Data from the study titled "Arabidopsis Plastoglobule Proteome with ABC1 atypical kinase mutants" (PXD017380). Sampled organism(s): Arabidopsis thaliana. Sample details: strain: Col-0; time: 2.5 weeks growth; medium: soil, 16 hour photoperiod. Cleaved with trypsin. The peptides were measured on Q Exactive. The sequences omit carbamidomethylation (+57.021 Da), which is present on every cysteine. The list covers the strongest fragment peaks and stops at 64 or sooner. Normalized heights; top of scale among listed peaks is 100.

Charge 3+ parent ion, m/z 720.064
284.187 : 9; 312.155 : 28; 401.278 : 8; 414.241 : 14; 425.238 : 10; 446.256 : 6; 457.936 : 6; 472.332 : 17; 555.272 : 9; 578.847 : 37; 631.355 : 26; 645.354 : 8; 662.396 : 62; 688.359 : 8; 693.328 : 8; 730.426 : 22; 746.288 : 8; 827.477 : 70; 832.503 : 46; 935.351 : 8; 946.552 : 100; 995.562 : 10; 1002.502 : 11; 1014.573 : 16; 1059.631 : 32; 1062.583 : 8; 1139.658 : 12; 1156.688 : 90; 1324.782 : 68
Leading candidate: FDFPDVLPAPLNGIW[+3.9949]AILR 40%
Observed mass: 2157.170 Da
Fragment matches:
284.187 : 9 none; 312.155 : 28 internal PDV; 401.278 : 8 none; 414.241 : 14 none; 425.238 : 10 internal PDVL; 446.256 : 6 none; 457.936 : 6 none; 472.332 : 17 y4; 555.272 : 9 none; 578.847 : 37 y10 2+; 631.355 : 26 none; 645.354 : 8 none; 662.396 : 62 y5; 688.359 : 8 none; 693.328 : 8 none; 730.426 : 22 none; 746.288 : 8 none; 827.477 : 70 none; 832.503 : 46 y7; 935.351 : 8 none; 946.552 : 100 y8; 995.562 : 10 none; 1002.502 : 11 b9; 1014.573 : 16 none; 1059.631 : 32 y9; 1062.583 : 8 none; 1139.658 : 12 y10-NH3; 1156.688 : 90 y10; 1324.782 : 68 y12